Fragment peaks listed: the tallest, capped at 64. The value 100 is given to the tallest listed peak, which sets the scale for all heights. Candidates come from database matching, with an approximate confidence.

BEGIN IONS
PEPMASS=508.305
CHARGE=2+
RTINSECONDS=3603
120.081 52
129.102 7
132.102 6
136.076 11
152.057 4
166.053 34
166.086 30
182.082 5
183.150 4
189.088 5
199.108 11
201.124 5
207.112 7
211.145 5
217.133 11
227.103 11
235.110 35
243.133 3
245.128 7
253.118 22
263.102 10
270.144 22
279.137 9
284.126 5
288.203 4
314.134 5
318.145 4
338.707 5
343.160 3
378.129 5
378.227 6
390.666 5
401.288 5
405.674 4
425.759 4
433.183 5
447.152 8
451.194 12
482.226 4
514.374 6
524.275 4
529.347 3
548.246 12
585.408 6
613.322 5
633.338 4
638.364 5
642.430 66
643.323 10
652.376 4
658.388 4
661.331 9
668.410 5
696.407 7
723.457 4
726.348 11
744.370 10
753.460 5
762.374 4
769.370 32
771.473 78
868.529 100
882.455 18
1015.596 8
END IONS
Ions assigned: 132.102 y1; 288.203 y2; 401.288 y3; 514.374 y4; 585.408 y5; 642.430 y6; 771.473 y7; 868.529 y8; 245.128 b2; 753.460 y7-H2O; 425.759 y8-H2O 2+; 217.133 a2; 1015.596 parent; 199.108 internal PE-CO; 227.103 internal PE; 284.126 internal PEG; 120.081 imm. F
Best hit: FPEGALIRL
Match confidence: tentative, 50%
Alternatives: FPEGAIIRI [tentative, 50%]
The sequence fits with Ile and with Leu.
Precursor neutral mass: 1014.595 Da

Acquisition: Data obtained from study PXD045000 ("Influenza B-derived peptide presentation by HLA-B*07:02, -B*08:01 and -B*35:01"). The sample was prepared from Homo sapiens. The sample: strain: C1R.B*35:01; material: B-lymphoblastoid cells; genotype: transfected with HLA-B*35:01; treatment: uninfected; extract: HLA class I peptides immunopurified with W6/32 antibody; fraction: pool 2. Enzyme: none (no digestion step). Mass spectrometer used: Q Exactive.